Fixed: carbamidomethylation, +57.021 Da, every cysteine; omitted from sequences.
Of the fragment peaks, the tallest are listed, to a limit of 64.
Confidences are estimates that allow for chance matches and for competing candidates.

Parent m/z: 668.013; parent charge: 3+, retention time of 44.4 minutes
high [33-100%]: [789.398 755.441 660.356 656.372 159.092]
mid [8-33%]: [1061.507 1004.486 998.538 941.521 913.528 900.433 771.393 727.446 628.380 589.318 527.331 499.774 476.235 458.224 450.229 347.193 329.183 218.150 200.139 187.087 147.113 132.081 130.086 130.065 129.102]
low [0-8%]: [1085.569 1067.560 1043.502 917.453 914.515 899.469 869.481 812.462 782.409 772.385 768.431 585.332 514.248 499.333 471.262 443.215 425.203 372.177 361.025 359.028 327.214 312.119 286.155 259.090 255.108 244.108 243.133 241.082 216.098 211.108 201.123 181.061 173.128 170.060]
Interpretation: (+42.01)-KRSLEVWGSQEALEEAK [secure, 98%]
Modified residues: acetylation on the N-terminus
Calculated monoisotopic mass: 2001.0167 Da
Matched intensity: 84%
From protein: DNA repair protein complementing XP-A cells (XPA, P23025)
Species: Homo sapiens
Observed mass: 2001.017 Da
Order not shown by the fragments: K1-R2, S3-L4
Annotation:
129.102 y1-18
130.086 y1-17
147.113 y1
159.092 W immonium
200.139 y2-18
201.123 y2-17
216.098 int SQ
218.150 y2
243.133 int LE
244.108 int WG
286.155 y5-18^2
327.214 b2
329.183 y3-18
347.193 y3
372.177 int LEE
443.215 int EALE
450.229 y8-18^2
458.224 y4-18
471.262 b7^2
476.235 y4
499.333 a4
499.774 b8^2
527.331 b4
589.318 y5
628.380 a5
656.372 b5
660.356 y6
727.446 a6
755.441 b6
771.393 y7-18
789.398 y7
900.433 y8-17
913.528 a7
917.453 y8
941.521 b7
998.538 b8
1004.486 y9
1043.502 y10-18
1061.507 y10
1067.560 b9-18
1085.569 b9

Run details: Organism: Homo sapiens. Fragmentation was done with HCD.